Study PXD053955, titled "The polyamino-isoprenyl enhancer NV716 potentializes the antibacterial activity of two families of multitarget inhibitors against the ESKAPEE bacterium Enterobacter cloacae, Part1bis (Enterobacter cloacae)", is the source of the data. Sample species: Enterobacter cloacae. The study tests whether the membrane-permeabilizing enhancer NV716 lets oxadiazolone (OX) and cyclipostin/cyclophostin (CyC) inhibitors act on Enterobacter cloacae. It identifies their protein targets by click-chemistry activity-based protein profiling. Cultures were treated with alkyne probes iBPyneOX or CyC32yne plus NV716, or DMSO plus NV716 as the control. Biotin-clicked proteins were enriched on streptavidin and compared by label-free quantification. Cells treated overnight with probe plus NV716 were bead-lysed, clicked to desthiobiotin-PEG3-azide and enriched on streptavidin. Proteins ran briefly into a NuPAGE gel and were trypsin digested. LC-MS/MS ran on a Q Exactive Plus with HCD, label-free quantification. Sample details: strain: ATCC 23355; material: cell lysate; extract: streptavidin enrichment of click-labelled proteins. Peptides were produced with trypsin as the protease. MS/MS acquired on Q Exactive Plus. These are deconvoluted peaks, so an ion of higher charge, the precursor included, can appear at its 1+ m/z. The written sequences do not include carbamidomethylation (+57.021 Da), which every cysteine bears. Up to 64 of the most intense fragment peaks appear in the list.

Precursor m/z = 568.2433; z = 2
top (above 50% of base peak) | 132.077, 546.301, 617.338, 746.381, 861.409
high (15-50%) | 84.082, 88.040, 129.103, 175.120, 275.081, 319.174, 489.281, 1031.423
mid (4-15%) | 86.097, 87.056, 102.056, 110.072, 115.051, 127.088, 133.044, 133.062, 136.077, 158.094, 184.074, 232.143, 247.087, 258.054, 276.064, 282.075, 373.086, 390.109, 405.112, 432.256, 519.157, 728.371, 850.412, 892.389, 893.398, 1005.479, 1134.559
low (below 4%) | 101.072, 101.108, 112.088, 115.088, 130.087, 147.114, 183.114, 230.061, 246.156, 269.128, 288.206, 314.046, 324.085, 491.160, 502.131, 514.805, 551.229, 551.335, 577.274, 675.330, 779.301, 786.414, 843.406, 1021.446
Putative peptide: NCDEAGGLSGR [99%]
Monoisotopic mass: 1134.4724 Da; Precursor error: -0.3 ppm; Share of listed intensity explained: 70%; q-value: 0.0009; Source protein: Dihydroorotate dehydrogenase (quinone) (pyrD, A0A2T4Y0A1); Order not fixed by the main ion series: none
Explained peaks:
* 546.30 = y6
* 861.41 = y9
* 617.34 = y7
* 746.38 = y8
* 275.08 = b2
* 88.04 = immonium D
* 319.17 = y3
* 175.12 = y1
* 489.28 = y5
* 86.10 = immonium L/I
* 728.37 = y8-H2O
* 390.11 = b3
* 87.06 = a1
* 276.06 = internal CD
* 247.09 = a2
* 258.05 = b2-NH3
* 232.14 = y2
* 133.04 = immonium C(cam)
* 432.26 = y4
* 115.05 = internal GG
* 158.09 = y1-NH3
* 373.09 = b3-NH3
* 405.11 = internal CDE
* 519.16 = b4
* 102.06 = immonium E
* 502.13 = b4-NH3
* 843.41 = y9-H2O
* 112.09 = immonium R-NH3
* 491.16 = a4
* 1021.45 = y10